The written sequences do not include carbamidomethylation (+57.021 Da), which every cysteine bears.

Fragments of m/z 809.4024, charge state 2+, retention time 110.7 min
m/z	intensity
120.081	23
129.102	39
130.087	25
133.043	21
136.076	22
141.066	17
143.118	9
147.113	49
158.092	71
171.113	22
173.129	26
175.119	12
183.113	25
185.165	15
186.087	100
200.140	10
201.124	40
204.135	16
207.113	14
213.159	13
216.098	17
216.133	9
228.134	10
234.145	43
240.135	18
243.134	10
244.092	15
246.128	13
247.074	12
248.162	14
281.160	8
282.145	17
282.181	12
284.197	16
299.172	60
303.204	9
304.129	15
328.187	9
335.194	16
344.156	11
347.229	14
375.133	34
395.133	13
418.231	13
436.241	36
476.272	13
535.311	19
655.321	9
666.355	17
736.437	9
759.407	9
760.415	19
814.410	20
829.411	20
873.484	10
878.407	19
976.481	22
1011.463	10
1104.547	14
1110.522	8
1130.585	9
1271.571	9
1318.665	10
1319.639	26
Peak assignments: imm(F) (120.081), y1-H2O (129.102), y1-NH3 (130.087), y1 (147.113), y2-H2O (216.133), y2 (234.145), b2 (247.074), y3 (347.229), b3 (375.133), y4 (476.272), y7 (873.484), y9 (1130.585), b10 (1271.571)
Likeliest peptide: MDQLEQHFIELSK
Conf.: firm
Elemental formula: C71H112N18O23S
Share of listed intensity explained: 23%
Backbone bonds with an ion: 8 of 12
Source protein: PX domain-containing protein (snx-1, Q9GYJ9)
Species: Caenorhabditis elegans
Precursor neutral mass: 1616.790 Da
Probable second peptide in the scan: NAISQQFYMVTSTK, 2+, precursor 809.40. Ions: b2 (186.087), y2 (248.162), b3 (299.172), y3 (335.194), y4 (436.241), y5 (535.311), y7 (829.411), y8 (976.481), y9 (1104.547), y11 (1319.639)

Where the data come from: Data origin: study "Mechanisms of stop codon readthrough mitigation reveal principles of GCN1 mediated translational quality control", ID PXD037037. Organisms in this study: Caenorhabditis elegans and Homo sapiens. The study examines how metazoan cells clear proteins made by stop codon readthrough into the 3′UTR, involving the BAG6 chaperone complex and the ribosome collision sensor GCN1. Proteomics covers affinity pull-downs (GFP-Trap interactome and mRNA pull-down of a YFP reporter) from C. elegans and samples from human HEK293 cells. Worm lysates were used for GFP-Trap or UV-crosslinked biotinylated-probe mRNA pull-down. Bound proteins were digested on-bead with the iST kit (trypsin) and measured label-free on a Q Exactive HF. Digestion of the proteins employed trypsin. Instrument: Q Exactive HF (fragmentation by HCD).